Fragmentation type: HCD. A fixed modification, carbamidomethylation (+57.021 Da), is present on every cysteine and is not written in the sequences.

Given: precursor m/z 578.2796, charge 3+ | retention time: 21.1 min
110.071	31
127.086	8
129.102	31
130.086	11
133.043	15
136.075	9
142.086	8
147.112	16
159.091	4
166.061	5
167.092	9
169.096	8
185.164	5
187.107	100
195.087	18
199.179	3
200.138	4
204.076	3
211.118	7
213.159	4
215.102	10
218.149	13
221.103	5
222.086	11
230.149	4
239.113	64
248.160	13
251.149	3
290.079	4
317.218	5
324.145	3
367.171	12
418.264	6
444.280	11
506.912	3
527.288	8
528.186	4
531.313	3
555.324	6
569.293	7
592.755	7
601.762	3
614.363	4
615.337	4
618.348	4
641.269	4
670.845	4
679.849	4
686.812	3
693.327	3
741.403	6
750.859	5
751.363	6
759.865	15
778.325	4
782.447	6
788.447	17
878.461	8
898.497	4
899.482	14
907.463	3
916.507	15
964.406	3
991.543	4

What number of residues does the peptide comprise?
It has 14 residues.

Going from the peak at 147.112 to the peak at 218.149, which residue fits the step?
The step is 71.037; alanine (A) has residue mass 71.037 and matches it.

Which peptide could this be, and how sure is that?
DVCETHLHWHTVAK (confidence 99%)

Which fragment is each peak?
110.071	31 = imm(H)
127.086	8 = unassigned
129.102	31 = y1-H2O+
130.086	11 = y1-NH3+
133.043	15 = imm(C(cam))
136.075	9 = unassigned
142.086	8 = unassigned
147.112	16 = y1+
159.091	4 = imm(W)
166.061	5 = unassigned
167.092	9 = unassigned
169.096	8 = unassigned
185.164	5 = unassigned
187.107	100 = a2+
195.087	18 = unassigned
199.179	3 = unassigned
200.138	4 = y2-H2O+
204.076	3 = unassigned
211.118	7 = unassigned
213.159	4 = unassigned
215.102	10 = b2+
218.149	13 = y2+
221.103	5 = unassigned
222.086	11 = unassigned
230.149	4 = unassigned
239.113	64 = unassigned
248.160	13 = unassigned
251.149	3 = unassigned
290.079	4 = unassigned
317.218	5 = y3+
324.145	3 = unassigned
367.171	12 = unassigned
418.264	6 = y4+
444.280	11 = unassigned
506.912	3 = y12+++
527.288	8 = unassigned
528.186	4 = CETH internal
531.313	3 = unassigned
555.324	6 = y5+
569.293	7 = unassigned
592.755	7 = unassigned
601.762	3 = unassigned
614.363	4 = unassigned
615.337	4 = unassigned
618.348	4 = unassigned
641.269	4 = unassigned
670.845	4 = y11-H2O++
679.849	4 = y11++
686.812	3 = unassigned
693.327	3 = unassigned
741.403	6 = y6+
750.859	5 = y12-H2O++
751.363	6 = y12-H2O++ iso1
759.865	15 = y12++
778.325	4 = unassigned
782.447	6 = unassigned
788.447	17 = unassigned
878.461	8 = y7+
898.497	4 = unassigned
899.482	14 = unassigned
907.463	3 = unassigned
916.507	15 = unassigned
964.406	3 = unassigned
991.543	4 = y8+